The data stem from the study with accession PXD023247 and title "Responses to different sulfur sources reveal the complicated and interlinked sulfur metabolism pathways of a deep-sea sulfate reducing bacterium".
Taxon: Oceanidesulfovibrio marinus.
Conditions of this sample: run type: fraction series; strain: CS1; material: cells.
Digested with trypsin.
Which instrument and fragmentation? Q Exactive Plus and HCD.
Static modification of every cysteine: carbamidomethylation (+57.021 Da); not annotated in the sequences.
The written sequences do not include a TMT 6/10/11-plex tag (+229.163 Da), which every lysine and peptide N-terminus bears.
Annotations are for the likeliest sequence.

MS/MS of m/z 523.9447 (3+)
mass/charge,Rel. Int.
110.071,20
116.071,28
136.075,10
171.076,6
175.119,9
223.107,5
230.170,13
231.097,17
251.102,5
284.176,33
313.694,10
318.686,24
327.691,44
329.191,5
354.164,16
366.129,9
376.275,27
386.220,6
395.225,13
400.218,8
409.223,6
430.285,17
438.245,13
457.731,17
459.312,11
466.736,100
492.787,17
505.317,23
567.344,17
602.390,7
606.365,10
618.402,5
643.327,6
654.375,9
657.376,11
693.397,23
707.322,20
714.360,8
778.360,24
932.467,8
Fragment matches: [(230.170, "cleaved tag"), (376.275, "y1"), (505.317, "y2"), (606.365, "y3"), (643.327, "b4-64"), (693.397, "y4"), (707.322, "b4"), (714.360, "b5-64"), (778.360, "b5")]
Putative peptide: M(+15.99)SNEAVSTEK
How sure: 99%
Elemental formula: C59[13C]8H114N14[15N]2O24S; Precursor mass error: +0.1 ppm; Explained intensity: 23%; Bond coverage: 6 of 9; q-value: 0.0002; Protein match: RidA family protein (E8L03_07315, A0ABX6NDS1); Neutral mass: 1568.812 Da; Residues the ladder does not order: M1-E4